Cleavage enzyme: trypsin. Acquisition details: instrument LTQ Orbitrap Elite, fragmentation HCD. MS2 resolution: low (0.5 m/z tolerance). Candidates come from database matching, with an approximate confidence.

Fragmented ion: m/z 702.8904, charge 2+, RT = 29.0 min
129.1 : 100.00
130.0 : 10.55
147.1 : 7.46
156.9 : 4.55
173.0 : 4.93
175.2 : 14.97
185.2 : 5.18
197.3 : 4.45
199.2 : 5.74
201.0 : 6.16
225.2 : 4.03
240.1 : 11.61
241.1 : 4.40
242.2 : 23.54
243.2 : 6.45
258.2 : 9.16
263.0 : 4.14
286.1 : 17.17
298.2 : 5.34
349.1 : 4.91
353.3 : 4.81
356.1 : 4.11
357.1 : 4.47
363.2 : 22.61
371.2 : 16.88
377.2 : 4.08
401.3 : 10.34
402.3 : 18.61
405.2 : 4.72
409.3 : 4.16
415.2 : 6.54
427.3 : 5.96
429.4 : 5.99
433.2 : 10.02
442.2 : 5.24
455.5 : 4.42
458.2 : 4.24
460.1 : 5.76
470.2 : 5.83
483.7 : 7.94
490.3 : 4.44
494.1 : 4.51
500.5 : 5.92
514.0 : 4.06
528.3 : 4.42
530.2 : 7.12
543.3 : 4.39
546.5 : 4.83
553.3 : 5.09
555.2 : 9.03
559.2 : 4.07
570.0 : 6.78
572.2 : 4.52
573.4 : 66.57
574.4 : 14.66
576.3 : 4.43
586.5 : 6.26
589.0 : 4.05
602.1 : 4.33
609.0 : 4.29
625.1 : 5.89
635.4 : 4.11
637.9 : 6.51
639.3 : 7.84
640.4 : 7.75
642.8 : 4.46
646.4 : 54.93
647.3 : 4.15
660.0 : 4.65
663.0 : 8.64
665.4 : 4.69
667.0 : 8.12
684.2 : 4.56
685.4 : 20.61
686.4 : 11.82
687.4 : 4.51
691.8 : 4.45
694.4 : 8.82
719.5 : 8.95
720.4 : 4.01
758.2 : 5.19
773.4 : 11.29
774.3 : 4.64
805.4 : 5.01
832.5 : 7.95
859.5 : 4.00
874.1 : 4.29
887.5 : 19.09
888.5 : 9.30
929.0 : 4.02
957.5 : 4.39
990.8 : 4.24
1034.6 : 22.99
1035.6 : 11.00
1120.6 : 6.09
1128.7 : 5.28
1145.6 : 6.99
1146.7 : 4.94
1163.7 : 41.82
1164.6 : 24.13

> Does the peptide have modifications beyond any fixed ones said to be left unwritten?
Modifications to report: none.

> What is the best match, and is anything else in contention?
* IKEFNSLPLSEK | very strong

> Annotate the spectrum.
129.1 → y1-H2O
147.1 → y1
225.2 → b2-NH3
242.2 → b2
258.2 → y2-H2O
353.3 → b3-H2O
363.2 → y3
371.2 → b3
490.3 → a4
573.4 → y5
574.4 → y5 M+1
646.4 → y11^2+
719.5 → b6
720.4 → b6 M+1
773.4 → y7
774.3 → y7 M+1
832.5 → b7
887.5 → y8
888.5 → y8 M+1
1034.6 → y9
1035.6 → y9 M+1
1145.6 → y10-H2O
1146.7 → y10-H2O M+1
1163.7 → y10
1164.6 → y10 M+1

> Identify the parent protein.
Uncharacterized protein (Ccel_1170, B8I027, Ruminiclostridium cellulolyticum), residues 96 to 107.